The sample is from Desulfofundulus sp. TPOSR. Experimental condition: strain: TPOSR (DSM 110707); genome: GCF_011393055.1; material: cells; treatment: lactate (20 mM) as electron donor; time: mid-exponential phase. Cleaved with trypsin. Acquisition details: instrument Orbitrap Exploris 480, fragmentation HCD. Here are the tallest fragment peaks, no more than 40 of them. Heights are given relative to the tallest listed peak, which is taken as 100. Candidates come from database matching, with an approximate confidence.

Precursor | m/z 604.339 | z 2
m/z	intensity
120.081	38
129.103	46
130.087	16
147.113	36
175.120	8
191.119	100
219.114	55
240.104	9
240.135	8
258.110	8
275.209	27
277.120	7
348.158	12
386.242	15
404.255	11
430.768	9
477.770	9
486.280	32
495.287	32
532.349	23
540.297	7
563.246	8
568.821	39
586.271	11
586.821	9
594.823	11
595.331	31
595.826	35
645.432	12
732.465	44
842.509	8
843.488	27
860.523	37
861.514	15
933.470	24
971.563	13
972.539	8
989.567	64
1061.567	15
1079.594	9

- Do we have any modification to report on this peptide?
  No reportable modification.

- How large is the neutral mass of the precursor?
  The value is 1206.663 Da, the product of (m/z − 1.00728) and 2.

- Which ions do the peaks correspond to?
  120.081 Imm-F, 129.103 y1-H2O, 130.087 y1-NH3, 147.113 y1, 191.119 a2, 219.114 b2, 258.110 internal-EQ, 275.209 y2, 277.120 internal-FE, 348.158 b3, 386.242 y3-H2O, 404.255 y3, 430.768 y7++, 486.280 y8-H2O++, 495.287 y8++, 532.349 y4, 563.246 b5, 568.821 y9++, 595.331 precursor-H2O++, 595.826 precursor-NH3++, 645.432 y5, 732.465 y6, 842.509 y7-H2O, 860.523 y7, 933.470 b8, 971.563 y8-H2O, 972.539 y8-NH3, 989.567 y8, 1061.567 b9

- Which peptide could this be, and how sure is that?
  AFEQSIKEKK [very high]

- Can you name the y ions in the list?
  y1, y2, y3, y4, y5, y6, y7, y8 and y9.

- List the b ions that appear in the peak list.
  b2, b3, b5, b8 and b9.

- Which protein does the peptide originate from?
  Probable membrane transporter protein (SAMN02745219_00146, A0A1M6AHI6, Desulfofundulus thermosubterraneus), residues 238 to 247.

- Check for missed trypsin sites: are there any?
  n = 2; after K7 and K9.